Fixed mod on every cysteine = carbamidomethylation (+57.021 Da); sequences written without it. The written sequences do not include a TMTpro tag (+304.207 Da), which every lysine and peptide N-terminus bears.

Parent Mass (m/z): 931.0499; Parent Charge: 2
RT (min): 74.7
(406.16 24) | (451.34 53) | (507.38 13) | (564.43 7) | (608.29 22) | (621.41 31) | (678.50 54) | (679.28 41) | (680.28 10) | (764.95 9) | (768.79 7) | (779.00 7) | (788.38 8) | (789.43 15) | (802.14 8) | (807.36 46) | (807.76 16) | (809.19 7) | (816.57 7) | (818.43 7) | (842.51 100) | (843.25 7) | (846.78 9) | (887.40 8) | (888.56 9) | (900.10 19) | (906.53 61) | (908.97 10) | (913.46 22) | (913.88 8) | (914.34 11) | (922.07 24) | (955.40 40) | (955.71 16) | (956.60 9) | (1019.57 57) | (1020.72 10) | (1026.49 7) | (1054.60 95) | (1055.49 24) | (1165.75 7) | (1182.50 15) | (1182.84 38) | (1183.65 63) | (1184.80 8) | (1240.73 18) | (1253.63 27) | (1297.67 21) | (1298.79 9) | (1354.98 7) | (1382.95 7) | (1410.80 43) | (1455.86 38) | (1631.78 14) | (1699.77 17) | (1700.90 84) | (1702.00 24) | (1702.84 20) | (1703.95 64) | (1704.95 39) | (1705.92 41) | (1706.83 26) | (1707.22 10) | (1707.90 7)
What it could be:
1. TTTAYLVEGGLK - 0.99
Modifications: only the fixed ones
Molecular formula: C72[13C]14H143N15[15N]4O25
Matched intensity: 61%
From protein: UDP-N-acetylmuramoyl-L-alanyl-D-glutamate--2,6-diaminopimelate ligase (murE, A0A291Q6H7)
Location: 129-140
Organism: Streptomyces formicae
Order not fixed by the main ion series: none
Marked peaks:
  451.34 y1
  564.43 y2
  621.41 y3
  678.50 y4
  807.36 y5
  906.53 y6
  1019.57 y7
  1182.84 y8
  1253.63 y9
  1354.98 y10
  1455.86 y11
  406.16 b1
  507.38 b2
  608.29 b3
  842.51 b5
  955.40 b6
  1054.60 b7
  1183.65 b8
  1240.73 b9
  1297.67 b10
  1410.80 b11
  789.43 y5-H2O
  888.56 y6-H2O
  1026.49 a7
  1382.95 a11
  922.07 prec-H2O^2+
  1020.72 y7 iso1
  1055.49 b7 iso1
  1184.80 b8 iso1
  1298.79 b10 iso1

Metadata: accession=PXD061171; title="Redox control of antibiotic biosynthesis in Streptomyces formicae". Species: Streptomyces formicae. The enzyme used for digestion was trypsin. Instrument: Orbitrap Eclipse (fragmentation by CID). Fragment tolerance: 0.5 m/z.